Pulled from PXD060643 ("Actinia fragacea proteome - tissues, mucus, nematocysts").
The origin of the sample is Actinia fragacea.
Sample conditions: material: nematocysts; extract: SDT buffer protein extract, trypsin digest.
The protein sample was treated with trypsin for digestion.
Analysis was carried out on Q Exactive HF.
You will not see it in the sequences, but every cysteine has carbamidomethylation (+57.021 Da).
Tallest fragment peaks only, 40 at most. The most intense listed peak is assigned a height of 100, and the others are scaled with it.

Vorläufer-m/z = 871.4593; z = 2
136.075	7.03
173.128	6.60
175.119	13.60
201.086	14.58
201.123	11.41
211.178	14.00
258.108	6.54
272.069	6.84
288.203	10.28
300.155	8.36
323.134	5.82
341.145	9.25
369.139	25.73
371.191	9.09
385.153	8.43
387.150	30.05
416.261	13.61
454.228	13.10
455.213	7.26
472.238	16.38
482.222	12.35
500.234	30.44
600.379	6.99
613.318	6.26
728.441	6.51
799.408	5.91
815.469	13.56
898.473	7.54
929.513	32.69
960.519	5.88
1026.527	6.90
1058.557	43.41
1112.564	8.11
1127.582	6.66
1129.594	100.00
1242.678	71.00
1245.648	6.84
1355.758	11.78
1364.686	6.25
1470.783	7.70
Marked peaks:
y(1)	175.119
y(2)	288.203
y(3)	416.261
y(5)	600.379
y(6)	728.441
y(7)	815.469
y(8)	929.513
y(9)	1058.557
y(10)	1129.594
y(11)	1242.678
y(12)	1355.758
y(13)	1470.783
b(2)	201.086
b(4)	387.150
b(5)	500.234
b(6)	613.318
y(10)-NH3	1112.564
b(4)-H2O	369.139
b(5)-H2O	482.222
a(5)	472.238
internal AAD	258.108
internal ADI	300.155
internal AADI	371.191
ID: EAADIIAENSQALQLR
Est. probability: 65%
Alternatives: EAADILAENSQALQLR (confidence 35%)